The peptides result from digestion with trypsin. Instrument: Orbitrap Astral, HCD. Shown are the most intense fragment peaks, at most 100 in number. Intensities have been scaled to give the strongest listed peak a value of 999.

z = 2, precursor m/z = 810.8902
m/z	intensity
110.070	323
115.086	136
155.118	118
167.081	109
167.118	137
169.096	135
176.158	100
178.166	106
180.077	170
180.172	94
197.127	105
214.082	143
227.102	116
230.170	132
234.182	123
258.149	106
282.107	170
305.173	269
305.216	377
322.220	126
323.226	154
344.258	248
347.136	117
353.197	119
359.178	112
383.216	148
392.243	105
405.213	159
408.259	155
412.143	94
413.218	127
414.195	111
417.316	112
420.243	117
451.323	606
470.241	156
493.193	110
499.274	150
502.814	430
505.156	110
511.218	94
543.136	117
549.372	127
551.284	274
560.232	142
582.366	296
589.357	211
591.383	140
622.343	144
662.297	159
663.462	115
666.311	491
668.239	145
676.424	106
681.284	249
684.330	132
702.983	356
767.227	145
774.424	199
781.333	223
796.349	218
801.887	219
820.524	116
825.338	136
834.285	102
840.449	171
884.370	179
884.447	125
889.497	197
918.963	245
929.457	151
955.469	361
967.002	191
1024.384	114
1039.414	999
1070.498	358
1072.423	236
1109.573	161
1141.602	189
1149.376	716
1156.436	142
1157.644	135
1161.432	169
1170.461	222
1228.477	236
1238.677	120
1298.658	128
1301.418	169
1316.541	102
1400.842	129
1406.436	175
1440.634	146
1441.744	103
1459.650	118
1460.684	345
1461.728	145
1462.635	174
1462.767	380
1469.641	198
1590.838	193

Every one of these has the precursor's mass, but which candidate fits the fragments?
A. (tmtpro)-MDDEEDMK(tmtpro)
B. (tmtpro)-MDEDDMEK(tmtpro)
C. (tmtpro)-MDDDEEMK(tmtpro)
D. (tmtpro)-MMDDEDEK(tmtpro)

Candidate C, (tmtpro)-MDDDEEMK(tmtpro).

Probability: 95%
Ion assignments:
- b6+, 1039.414
- y1+, 451.323
- b3+, 666.311
- cleaved tag, 305.216
- y5+, 955.469
- y6+, 1070.498
- y2+, 582.366
- b2+, 551.284
- b4+, 781.333
- b7+, 1170.461
- precursor-H2O++, 801.887
- y4+, 840.449
- a1+, 408.259